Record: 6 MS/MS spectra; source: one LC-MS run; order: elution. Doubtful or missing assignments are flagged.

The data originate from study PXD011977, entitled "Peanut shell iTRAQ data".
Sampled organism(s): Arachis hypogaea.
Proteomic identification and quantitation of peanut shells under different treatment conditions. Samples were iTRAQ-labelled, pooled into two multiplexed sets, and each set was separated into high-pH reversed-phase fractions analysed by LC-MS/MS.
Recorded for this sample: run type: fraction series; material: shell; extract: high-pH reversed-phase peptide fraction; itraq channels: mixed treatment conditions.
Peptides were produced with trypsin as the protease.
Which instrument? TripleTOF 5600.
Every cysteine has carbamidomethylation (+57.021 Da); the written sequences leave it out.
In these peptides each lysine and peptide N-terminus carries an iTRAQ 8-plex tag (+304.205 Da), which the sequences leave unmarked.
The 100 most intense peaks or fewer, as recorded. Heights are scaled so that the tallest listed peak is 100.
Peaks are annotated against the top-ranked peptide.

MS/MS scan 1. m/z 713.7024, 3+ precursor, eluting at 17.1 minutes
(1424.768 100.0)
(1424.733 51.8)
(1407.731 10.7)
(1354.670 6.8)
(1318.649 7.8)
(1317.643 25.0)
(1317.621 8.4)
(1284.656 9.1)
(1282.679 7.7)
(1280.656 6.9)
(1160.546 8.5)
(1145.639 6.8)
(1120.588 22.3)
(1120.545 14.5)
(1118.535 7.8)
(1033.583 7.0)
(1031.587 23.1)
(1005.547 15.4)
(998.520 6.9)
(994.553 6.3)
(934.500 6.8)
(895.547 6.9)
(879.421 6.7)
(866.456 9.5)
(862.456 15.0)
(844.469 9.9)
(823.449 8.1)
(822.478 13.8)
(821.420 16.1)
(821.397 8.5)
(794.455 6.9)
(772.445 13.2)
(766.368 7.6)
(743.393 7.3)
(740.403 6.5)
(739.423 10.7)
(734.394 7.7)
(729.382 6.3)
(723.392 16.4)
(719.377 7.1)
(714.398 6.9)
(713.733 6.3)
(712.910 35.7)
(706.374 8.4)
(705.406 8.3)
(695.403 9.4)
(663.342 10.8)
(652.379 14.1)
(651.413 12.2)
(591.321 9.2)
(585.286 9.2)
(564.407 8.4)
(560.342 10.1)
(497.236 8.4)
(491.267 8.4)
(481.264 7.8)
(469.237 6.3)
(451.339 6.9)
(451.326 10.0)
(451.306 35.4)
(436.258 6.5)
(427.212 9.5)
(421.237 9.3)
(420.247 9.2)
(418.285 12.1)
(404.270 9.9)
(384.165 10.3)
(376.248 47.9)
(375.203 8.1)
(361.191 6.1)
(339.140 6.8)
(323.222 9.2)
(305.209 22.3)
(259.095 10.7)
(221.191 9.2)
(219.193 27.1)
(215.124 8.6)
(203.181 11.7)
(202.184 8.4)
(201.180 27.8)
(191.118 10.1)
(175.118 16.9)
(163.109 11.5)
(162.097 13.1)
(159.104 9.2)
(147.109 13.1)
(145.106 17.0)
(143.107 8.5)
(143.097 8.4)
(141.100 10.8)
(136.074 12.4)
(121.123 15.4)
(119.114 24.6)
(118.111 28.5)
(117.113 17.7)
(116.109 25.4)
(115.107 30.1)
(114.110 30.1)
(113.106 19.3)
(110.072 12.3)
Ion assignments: 175.12 is y1 | 734.39 is y8 | 821.42 is y9 | 934.50 is y10 | 1317.64 is y14 | 376.25 is b1 | 560.34 is b3 | 723.39 is b4 | 822.48 is b5 | 705.41 is b4-H2O | 136.07 is immonium Y | 113.11 is reporter | 114.11 is reporter | 115.11 is reporter | 116.11 is reporter | 117.11 is reporter | 118.11 is reporter | 119.11 is reporter | 1318.65 is y14 M+1
Proposed sequence: APSYVPN[Deamidated]GNLSTGGSVTGR [60%]; or APSYVPNGN[Deamidated]LSTGGSVTGR [20%]; or other [20%]

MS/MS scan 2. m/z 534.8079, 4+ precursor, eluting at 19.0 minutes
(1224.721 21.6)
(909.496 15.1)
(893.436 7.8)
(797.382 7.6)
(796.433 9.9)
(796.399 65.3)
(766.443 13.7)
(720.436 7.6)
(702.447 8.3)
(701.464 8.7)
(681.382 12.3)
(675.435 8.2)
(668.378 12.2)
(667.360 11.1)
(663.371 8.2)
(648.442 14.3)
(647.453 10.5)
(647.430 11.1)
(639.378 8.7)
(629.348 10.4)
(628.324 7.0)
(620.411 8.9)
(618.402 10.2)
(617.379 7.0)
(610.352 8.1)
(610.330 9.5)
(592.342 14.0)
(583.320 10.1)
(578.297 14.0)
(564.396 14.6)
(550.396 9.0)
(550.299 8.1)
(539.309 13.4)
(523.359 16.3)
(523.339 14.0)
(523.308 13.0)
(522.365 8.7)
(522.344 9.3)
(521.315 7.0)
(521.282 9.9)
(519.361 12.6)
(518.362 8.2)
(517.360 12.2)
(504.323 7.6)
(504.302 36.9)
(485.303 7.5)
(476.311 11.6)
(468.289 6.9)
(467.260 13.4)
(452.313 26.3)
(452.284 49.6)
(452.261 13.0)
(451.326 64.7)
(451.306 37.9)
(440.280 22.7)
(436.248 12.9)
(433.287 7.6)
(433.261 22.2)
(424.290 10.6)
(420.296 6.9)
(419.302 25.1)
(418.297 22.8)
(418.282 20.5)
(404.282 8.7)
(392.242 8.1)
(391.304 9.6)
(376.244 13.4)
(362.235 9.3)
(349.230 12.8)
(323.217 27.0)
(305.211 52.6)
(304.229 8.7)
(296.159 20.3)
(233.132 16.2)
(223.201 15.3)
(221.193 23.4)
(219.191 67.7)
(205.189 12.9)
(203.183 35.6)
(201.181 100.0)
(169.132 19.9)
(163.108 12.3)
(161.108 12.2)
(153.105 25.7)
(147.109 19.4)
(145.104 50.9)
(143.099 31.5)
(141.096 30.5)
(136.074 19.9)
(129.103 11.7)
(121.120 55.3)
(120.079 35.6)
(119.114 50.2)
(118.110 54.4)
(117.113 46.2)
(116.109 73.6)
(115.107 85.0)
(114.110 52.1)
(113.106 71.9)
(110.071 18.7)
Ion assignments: 451.33 is y1 | 550.40 is y2 | 647.43 is y3 | 1224.72 is y9 | 452.28 is b1 | 539.31 is b2 | 667.36 is b3 | 796.40 is b4 | 909.50 is b5 | 424.29 is a1 | 639.38 is a3 | 305.21 is intact tag | 113.11 is reporter | 114.11 is reporter | 115.11 is reporter | 116.11 is reporter | 117.11 is reporter | 118.11 is reporter | 119.11 is reporter | 121.12 is reporter
Proposed sequence: FSQEIPPTPGQPVK selected as M+3 [90%]; or FSQEIPPTPGQ[Deamidated]PVK selected as M+2 [5%]

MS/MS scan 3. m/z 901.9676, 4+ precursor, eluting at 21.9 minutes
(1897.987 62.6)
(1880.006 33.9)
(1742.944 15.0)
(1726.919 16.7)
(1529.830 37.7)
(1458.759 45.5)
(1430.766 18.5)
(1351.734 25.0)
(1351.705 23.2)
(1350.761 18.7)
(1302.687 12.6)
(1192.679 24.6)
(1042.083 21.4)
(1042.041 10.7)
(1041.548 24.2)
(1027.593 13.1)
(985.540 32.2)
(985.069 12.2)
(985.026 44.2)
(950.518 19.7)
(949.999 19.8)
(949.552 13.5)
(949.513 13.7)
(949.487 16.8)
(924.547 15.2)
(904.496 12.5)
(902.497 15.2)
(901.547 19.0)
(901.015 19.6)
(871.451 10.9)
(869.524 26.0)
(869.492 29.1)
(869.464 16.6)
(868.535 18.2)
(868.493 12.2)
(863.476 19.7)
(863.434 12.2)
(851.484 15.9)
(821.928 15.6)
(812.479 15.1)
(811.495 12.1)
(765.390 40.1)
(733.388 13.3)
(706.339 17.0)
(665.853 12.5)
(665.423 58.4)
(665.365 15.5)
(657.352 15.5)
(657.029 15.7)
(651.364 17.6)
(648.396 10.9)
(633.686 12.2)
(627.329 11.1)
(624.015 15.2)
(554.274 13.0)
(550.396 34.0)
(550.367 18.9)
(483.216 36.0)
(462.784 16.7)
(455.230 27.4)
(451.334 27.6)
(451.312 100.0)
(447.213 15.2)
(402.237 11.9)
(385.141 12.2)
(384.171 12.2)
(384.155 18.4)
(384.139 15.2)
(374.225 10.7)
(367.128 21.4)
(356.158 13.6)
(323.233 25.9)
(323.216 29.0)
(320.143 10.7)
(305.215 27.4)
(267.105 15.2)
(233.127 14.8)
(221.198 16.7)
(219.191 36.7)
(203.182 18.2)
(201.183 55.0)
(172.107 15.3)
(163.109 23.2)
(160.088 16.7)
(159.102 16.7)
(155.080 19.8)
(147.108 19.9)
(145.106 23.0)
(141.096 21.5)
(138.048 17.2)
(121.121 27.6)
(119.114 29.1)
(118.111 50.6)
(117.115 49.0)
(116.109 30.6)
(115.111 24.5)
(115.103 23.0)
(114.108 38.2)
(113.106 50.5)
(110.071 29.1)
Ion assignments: 451.31 is y1 | 550.40 is y2 | 665.42 is y3 | 949.55 is y5 | 1351.71 is y8 | 657.35 is y11 3+ | 1042.08 is y12 2+ | 863.48 is b5 | 648.40 is y3-NH3 | 110.07 is immonium H | 305.22 is intact tag | 113.11 is reporter | 114.11 is reporter | 115.10 is reporter | 115.11 is reporter | 116.11 is reporter | 117.12 is reporter | 118.11 is reporter | 119.11 is reporter | 121.12 is reporter
Proposed sequence: TQDTLAEGCQLIDKAWESFHDVK selected as M+1 [25%]; or TQDTLAEGCQ[Deamidated]LIDKAWESFHDVK [15%]; or other [60%]

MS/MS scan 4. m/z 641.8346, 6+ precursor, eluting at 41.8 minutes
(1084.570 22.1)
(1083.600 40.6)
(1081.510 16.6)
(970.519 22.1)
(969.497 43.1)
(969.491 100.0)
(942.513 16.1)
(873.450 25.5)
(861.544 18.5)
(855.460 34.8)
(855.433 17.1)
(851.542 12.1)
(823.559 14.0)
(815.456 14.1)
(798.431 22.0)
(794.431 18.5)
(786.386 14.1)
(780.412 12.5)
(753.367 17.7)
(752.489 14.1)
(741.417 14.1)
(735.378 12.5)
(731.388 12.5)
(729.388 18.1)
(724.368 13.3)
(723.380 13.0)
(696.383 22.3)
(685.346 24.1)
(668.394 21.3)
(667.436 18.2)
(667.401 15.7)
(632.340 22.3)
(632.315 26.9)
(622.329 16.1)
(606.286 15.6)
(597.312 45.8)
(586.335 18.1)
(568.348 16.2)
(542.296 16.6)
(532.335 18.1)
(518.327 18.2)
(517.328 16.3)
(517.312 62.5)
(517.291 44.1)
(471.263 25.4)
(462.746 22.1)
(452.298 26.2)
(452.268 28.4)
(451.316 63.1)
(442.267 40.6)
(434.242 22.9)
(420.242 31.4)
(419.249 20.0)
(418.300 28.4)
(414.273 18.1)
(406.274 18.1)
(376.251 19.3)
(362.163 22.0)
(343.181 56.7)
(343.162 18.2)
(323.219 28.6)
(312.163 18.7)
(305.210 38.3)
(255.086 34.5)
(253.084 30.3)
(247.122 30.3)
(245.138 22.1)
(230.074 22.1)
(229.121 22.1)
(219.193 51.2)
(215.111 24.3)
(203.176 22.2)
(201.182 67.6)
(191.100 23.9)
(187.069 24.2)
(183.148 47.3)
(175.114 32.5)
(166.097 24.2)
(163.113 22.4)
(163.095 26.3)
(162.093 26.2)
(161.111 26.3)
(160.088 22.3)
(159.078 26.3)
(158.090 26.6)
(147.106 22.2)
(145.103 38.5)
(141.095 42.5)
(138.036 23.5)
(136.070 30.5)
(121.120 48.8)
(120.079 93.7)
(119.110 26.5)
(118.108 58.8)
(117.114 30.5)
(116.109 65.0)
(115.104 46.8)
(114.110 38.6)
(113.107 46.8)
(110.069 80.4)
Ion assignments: 517.31 is y5 | 632.34 is y6 | 729.39 is y7 | 873.45 is y9 | 1083.60 is y11 | 542.30 is y11 2+ | 442.27 is b1 | 685.35 is b4 | 343.18 is b4 2+ | 798.43 is b5 | 855.46 is b6 | 969.50 is b7 | 158.09 is y1-NH3 | 215.11 is y2-NH3 | 855.43 is y9-H2O | 414.27 is a1 | 343.16 is int(GDLG) | 110.07 is immonium H | 305.21 is intact tag | 113.11 is reporter | 114.11 is reporter | 115.10 is reporter | 116.11 is reporter | 117.11 is reporter | 118.11 is reporter | 119.11 is reporter | 121.12 is reporter
Proposed sequence: HAGDLGNIVANADGVAEATIVDNQIPLSGPN[Deamidated]SVVGR [80%]; or other [20%]

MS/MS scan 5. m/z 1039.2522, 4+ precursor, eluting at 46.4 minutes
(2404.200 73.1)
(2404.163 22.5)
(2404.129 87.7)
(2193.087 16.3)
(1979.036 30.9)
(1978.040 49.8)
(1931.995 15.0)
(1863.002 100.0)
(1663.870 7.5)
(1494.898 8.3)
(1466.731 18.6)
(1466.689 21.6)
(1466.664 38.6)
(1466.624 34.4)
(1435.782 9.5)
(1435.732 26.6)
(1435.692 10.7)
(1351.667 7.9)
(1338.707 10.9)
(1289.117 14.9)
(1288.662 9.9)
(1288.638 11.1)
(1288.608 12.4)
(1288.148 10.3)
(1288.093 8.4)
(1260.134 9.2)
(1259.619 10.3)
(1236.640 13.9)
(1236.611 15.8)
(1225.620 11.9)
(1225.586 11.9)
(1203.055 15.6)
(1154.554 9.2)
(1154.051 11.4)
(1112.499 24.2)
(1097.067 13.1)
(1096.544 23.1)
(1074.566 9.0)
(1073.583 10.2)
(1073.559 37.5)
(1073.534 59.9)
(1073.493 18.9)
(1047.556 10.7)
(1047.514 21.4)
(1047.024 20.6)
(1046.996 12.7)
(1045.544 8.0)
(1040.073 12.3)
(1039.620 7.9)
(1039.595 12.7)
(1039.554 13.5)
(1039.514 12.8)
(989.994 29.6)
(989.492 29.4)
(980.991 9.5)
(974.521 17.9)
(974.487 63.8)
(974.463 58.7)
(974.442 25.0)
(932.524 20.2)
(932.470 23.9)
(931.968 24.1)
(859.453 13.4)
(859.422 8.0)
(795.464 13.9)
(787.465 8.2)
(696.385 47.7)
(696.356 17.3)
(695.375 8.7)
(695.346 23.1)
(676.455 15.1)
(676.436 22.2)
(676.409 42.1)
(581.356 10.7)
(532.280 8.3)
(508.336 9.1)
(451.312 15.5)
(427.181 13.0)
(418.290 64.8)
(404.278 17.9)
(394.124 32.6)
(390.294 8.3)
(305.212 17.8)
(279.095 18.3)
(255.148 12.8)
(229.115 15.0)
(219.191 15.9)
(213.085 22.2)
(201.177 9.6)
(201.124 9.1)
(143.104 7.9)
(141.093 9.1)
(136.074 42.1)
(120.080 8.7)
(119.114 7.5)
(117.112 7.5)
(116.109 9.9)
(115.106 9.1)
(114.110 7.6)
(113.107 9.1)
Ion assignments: 532.28 is y4 | 695.35 is y5 | 1112.50 is y10 | 1225.59 is y11 | 1435.73 is y13 | 1863.00 is y17 | 1978.04 is y18 | 989.49 is y18 2+ | 1047.02 is y19 2+ | 1096.54 is y20 2+ | 1154.05 is y21 2+ | 2404.16 is y22 | 1259.62 is y23 2+ | 1288.15 is y24 2+ | 418.29 is b1 | 581.36 is b2 | 696.39 is b3 | 859.45 is b4 | 974.49 is b5 | 1073.53 is b6 | 1236.61 is b7 | 1466.66 is b9 | 255.15 is y2-NH3 | 980.99 is y18-NH3 2+ | 390.29 is a1 | 1045.54 is a6 | 201.12 is int(SL) | 213.09 is int(PD) | 279.10 is int(YD) | 394.12 is int(DYD) | 427.18 is int(PDVD) | 136.07 is immonium Y | 305.21 is intact tag | 113.11 is reporter | 114.11 is reporter | 115.11 is reporter | 116.11 is reporter | 117.11 is reporter | 119.11 is reporter | 989.99 is y18 2+ M+1 | 1154.55 is y21 2+ M+1 | 1979.04 is y18 M+1
Proposed sequence: IYDYDVYN[Deamidated]DLGNPDVDN[Deamidated]SLARPILGGSSEYPYPR [80%]; or IYDYDVYNDLGNPDVDN[Deamidated]SLARPILGGSSEYPYPR selected as M+1 [10%]

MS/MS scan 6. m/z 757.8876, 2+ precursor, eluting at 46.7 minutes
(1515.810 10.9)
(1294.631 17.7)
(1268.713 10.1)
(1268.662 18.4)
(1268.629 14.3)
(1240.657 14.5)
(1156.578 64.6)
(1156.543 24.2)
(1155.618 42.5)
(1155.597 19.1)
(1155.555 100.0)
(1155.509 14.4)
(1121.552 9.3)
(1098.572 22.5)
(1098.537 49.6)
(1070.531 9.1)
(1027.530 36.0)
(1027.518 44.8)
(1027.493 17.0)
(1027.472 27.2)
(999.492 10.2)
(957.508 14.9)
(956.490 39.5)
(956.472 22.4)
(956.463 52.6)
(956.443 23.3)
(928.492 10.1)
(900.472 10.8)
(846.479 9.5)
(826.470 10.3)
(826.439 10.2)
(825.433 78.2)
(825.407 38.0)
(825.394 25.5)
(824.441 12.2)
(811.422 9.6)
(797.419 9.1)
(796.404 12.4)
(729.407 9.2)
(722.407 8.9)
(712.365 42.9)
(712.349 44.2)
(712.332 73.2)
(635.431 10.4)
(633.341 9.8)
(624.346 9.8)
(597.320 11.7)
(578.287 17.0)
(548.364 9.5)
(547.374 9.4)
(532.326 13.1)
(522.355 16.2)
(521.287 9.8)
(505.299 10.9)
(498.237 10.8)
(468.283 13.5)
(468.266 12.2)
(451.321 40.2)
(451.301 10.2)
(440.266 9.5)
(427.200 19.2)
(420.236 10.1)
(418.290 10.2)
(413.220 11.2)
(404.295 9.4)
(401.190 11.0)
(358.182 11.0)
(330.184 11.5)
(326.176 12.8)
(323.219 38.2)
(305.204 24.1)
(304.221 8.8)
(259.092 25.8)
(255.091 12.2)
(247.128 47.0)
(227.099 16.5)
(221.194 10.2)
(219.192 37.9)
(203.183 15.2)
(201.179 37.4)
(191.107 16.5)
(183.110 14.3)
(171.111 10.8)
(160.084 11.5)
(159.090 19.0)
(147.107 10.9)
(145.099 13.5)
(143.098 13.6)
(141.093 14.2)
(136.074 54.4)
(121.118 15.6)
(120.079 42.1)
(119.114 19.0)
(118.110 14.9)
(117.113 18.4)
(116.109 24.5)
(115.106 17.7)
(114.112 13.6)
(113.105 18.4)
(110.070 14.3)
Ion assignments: 247.13 is y2 | 468.28 is b1 | 597.32 is b2 | 712.35 is b3 | 825.43 is b4 | 956.47 is b5 | 1027.52 is b6 | 1098.54 is b7 | 1155.56 is b8 | 1268.66 is b9 | 1240.66 is a9 | 136.07 is immonium Y | 113.11 is reporter | 114.11 is reporter | 115.11 is reporter | 116.11 is reporter | 117.11 is reporter | 118.11 is reporter | 119.11 is reporter | 121.12 is reporter | 826.44 is b4 M+1
Proposed sequence: YEDLMAAGIID [99%]